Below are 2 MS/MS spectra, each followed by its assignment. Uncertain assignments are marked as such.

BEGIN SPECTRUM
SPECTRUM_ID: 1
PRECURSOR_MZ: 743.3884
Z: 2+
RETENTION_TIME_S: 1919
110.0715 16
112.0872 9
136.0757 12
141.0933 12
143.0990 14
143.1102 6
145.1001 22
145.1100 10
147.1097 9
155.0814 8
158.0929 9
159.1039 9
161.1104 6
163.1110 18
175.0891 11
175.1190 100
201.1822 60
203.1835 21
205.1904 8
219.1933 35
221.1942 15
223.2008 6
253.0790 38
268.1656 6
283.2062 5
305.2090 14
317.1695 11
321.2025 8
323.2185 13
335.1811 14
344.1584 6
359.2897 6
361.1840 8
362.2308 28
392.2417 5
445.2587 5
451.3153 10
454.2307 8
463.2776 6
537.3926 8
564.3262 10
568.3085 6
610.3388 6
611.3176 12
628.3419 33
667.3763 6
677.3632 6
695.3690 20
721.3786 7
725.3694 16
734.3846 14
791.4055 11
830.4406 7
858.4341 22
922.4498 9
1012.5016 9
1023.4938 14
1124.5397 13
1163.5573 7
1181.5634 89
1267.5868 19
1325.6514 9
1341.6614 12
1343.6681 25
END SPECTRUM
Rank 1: (itraq8)-GTTMYPGLADR, weak / (itraq8)-GTTMYPGIADR, weak
The sequence fits with Ile and with Leu.
Precursor neutral mass: 1484.762 Da
Fragment assignments (first sequence):
* 175.1190 = y1
* 361.1840 = y3
* 628.3419 = y6
* 791.4055 = y7
* 922.4498 = y8
* 1023.4938 = y9
* 1124.5397 = y10
* 362.2308 = b1
* 463.2776 = b2
* 564.3262 = b3
* 695.3690 = b4
* 858.4341 = b5
* 1012.5016 = b7
* 158.0929 = y1-NH3
* 344.1584 = y3-NH3
* 610.3388 = y6-H2O
* 611.3176 = y6-NH3
* 677.3632 = b4-H2O
* 667.3763 = a4
* 830.4406 = a5
* 734.3846 = precursor-H2O 2+
* 268.1656 = internal PGL
* 454.2307 = internal PGLAD
* 112.0872 = immonium R-NH3
* 136.0757 = immonium Y

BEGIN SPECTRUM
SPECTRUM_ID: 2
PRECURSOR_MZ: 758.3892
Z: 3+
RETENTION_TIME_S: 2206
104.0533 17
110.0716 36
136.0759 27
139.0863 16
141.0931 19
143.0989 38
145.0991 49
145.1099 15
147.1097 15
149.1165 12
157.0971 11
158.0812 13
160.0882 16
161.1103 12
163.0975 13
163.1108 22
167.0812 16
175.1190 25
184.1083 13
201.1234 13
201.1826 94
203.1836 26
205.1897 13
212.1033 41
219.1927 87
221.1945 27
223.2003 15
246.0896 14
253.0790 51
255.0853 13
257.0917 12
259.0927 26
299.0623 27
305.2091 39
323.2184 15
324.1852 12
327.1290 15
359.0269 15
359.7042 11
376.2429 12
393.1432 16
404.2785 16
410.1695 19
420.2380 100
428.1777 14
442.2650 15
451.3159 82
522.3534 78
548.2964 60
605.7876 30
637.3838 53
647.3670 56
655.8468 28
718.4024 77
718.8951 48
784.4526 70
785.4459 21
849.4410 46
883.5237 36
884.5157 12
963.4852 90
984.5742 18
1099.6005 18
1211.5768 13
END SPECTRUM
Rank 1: (itraq8)-N(deam)QVAMNPNN(deam)TVFDAK(itraq8), moderate / (itraq8)-N(deam)QVAMNPN(deam)NTVFDAK(itraq8), very weak
The peaks do not settle the modification site.
Precursor neutral mass: 2272.146 Da
Fragment assignments (first sequence):
* 451.3159 = y1
* 522.3534 = y2
* 637.3838 = y3
* 784.4526 = y4
* 883.5237 = y5
* 442.2650 = y5 2+
* 984.5742 = y6
* 1099.6005 = y7
* 655.8468 = y9 2+
* 420.2380 = b1
* 548.2964 = b2
* 647.3670 = b3
* 718.4024 = b4
* 849.4410 = b5
* 963.4852 = b6
* 184.1083 = internal NP-CO
* 201.1234 = internal TV
* 212.1033 = internal NP
* 246.0896 = internal MN
* 327.1290 = internal PNN(deam)
* 428.1777 = internal PNN(deam)T
* 104.0533 = immonium M

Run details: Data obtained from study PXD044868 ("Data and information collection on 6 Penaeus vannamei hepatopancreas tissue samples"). The sample was prepared from Penaeus vannamei. Experimental condition: material: hepatopancreas; treatment: white spot syndrome virus infection; time: 12 h post infection. Protease: trypsin. For these measurements the instrument was Q Exactive HF.